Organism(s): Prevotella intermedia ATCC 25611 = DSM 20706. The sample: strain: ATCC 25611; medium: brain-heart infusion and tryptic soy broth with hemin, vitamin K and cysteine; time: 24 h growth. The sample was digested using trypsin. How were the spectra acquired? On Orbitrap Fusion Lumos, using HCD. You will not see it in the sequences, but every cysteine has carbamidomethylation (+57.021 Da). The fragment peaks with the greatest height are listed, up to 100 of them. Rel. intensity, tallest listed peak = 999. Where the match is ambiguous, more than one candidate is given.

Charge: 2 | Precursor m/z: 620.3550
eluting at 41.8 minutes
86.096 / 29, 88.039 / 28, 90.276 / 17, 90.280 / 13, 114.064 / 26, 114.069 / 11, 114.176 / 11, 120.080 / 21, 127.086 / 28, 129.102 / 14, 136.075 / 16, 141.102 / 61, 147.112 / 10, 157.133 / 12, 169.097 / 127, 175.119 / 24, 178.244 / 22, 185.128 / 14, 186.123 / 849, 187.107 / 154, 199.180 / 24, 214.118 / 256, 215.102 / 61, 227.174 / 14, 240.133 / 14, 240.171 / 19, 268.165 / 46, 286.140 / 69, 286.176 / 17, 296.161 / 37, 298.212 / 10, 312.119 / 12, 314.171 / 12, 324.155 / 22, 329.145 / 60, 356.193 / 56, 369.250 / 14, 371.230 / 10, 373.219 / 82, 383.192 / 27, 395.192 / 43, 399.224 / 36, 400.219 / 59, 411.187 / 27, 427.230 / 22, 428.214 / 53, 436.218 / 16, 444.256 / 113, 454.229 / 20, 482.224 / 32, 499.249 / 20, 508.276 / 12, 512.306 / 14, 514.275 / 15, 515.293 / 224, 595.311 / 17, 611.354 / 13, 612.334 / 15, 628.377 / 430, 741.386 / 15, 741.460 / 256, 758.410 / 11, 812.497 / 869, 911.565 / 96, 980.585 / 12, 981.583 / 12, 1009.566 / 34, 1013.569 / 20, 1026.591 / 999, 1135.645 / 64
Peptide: NVDVAILAAPTR
Assignment confidence: 0.99
Precursor error: -2.3 ppm | Bonds covered: 9 of 11
Annotation:
175.119,y1
373.219,y3
444.256,y4
515.293,y5
628.377,y6
741.460,y7
371.230,y7++
812.497,y8
911.565,y9
1026.591,y10
214.118,b2
329.145,b3
428.214,b4
499.249,b5
612.334,b6
356.193,y3-NH3
427.230,y4-NH3
1009.566,y10-NH3
312.119,b3-NH3
411.187,b4-NH3
482.224,b5-NH3
595.311,b6-NH3
186.123,a2
400.219,a4
611.354,precursor-H2O++
141.102,internal AP-CO
157.133,internal AI-CO
169.097,internal AP
185.128,internal AI
187.107,internal VD-CO
199.180,internal IL-CO
215.102,internal VD
227.174,internal IL
240.133,internal AAP
286.140,internal DVA
298.212,internal AIL
314.171,internal VDV
369.250,internal AILA
399.224,internal DVAI
86.096,Imm-L/I
88.039,Imm-D